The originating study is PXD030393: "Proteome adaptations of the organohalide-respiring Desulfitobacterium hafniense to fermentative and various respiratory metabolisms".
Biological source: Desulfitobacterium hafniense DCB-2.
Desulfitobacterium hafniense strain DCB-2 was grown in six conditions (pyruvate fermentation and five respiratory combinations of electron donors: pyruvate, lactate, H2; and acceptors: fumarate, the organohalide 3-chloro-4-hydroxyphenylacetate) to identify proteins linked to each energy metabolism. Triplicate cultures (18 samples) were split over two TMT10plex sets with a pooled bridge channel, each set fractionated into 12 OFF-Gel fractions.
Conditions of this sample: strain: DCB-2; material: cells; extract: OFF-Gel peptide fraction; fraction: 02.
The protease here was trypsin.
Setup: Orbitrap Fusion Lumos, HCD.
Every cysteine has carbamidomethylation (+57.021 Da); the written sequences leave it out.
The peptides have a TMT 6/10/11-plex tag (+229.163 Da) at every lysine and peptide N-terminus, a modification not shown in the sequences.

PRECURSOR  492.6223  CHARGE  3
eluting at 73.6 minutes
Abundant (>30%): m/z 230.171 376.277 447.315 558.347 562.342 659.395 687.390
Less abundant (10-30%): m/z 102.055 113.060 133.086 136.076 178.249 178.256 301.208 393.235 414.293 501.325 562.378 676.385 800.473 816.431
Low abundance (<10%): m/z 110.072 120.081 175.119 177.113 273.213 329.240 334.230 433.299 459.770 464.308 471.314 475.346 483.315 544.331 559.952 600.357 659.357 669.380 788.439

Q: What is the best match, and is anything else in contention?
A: ALSGELNDAK
Assignment confidence: near certain
Alternative assignments: none close

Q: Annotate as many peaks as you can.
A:
| m/z | ion |
|---|---|
| 102.055 | imm E |
| 230.171 | whole tag |
| 273.213 | a1 |
| 301.208 | b1 |
| 376.277 | y1 |
| 414.293 | b2 |
| 447.315 | y2 |
| 483.315 | b3-H2O |
| 501.325 | b3 |
| 544.331 | y3-H2O |
| 558.347 | b4 |
| 562.342 | y3 |
| 659.357 | y4-NH3 |
| 659.395 | a5 |
| 669.380 | b5-H2O |
| 676.385 | y4 |
| 687.390 | b5 |
| 800.473 | b6 |